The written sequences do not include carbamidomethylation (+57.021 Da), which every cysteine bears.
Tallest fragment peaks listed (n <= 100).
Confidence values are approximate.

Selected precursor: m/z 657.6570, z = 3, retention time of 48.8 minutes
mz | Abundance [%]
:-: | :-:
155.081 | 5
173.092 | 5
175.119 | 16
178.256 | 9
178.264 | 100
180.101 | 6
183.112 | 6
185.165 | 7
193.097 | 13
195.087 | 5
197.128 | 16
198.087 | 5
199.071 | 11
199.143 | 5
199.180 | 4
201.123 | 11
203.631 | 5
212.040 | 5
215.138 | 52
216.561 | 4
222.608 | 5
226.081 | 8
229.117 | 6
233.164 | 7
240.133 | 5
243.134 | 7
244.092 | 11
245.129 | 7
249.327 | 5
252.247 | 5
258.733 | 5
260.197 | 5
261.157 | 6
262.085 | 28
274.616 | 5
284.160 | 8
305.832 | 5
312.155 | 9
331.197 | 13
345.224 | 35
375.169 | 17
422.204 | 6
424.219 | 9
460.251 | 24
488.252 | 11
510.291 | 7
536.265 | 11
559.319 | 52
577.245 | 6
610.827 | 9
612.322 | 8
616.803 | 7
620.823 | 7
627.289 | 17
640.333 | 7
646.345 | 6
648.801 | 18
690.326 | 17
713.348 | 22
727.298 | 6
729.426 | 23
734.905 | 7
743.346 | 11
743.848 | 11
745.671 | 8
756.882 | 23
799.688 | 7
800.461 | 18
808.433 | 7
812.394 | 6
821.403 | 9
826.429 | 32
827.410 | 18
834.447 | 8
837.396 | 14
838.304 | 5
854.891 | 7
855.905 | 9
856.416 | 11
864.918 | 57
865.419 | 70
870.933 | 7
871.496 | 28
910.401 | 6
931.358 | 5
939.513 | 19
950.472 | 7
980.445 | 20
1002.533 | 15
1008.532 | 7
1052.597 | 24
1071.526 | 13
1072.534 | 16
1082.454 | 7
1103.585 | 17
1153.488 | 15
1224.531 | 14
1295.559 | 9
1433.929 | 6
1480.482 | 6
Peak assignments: 175.119 y1 | 215.138 a2 | 243.134 b2 | 312.155 b3-H2O | 345.224 y3 | 460.251 y4 | 559.319 y5 | 577.245 b11-H2O^2 | 620.823 y12^2 | 640.333 y13-H2O^2 | 729.426 y7 | 756.882 y15^2 | 800.461 y8 | 812.394 y16-H2O^2 | 821.403 y16^2 | 864.918 y17^2 | 865.419 y17^2 13C | 871.496 y9 | 1002.533 y10 | 1082.454 b10-H2O | 1103.585 y11 | 1153.488 b11-H2O | 1224.531 b12-H2O | 1295.559 b13-H2O
Sequence: ELSESQGHTMAAAVVDGIR
Certainty: firm
Alternatives: none
Formula: C81H135N25O30S
Matched intensity: 39%
Bond coverage: 13 of 18
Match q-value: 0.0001
Source protein: A-kinase anchoring protein 12 (AKAP12, A0A2I3LMR5)
Residues the ladder does not order: E1-L2, S5-G7, A13-V14, G17-I18
Further peaks fit a co-eluting peptide: TCLLISYTTNK [z=2] - 261.157 y2 | 262.085 b2 | 375.169 b3 | 488.252 b4 | 713.348 y6 | 826.429 y7 | 939.513 y8 | 1052.597 y9

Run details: Recorded for this sample: organism: Papio (baboon). Proteins were subjected to digestion with trypsin. How were the spectra acquired? On Orbitrap Fusion Lumos, using HCD.